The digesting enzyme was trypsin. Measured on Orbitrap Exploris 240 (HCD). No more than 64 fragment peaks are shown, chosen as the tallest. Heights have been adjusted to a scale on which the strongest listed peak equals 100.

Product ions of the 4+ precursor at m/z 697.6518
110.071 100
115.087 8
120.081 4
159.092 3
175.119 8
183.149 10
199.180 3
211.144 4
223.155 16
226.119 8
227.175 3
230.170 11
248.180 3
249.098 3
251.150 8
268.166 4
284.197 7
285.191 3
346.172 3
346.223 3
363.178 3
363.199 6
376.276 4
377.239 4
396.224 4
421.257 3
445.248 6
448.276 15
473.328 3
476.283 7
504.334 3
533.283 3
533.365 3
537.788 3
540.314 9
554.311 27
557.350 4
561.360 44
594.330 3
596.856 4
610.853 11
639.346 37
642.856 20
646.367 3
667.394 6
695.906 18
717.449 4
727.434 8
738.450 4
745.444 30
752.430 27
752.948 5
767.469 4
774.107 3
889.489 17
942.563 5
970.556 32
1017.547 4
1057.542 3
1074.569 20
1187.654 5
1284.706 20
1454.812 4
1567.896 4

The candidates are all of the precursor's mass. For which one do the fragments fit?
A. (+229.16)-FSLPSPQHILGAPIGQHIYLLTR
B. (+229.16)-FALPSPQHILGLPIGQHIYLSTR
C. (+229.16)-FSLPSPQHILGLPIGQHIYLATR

Answer: B
Ion matches (b and y): 2 for A, 25 for B and 2 for C.

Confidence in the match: 99%
Fragment annotation:
110.071: imm H
120.081: imm F
175.119: y1
183.149: int LP-CO
199.180: int IL-CO
211.144: int LP
223.155: int HI-CO
226.119: int PQ
227.175: int IL
230.170: intact tag
251.150: int HI
268.166: int GLP
284.197: int ILG
346.172: y3-NH3
363.178: int PQH
363.199: y3
377.239: b1
396.224: int PIGQ
421.257: int HILG
445.248: y7²⁺
448.276: b2
476.283: y4
533.283: int PIGQH
533.365: a3
537.788: y9²⁺
554.311: b8²⁺
561.360: b3
594.330: y10²⁺
610.853: b9²⁺
639.346: y5
642.856: y11²⁺
646.367: int PQHILG
667.394: b10²⁺
695.906: b11²⁺
717.449: a5
727.434: b5-H2O
745.444: b5
752.430: y6
889.489: y7
942.563: a7
970.556: b7
1017.547: y8
1057.542: y9-NH3
1074.569: y9
1187.654: y10
1284.706: y11
1454.812: y13
1567.896: y14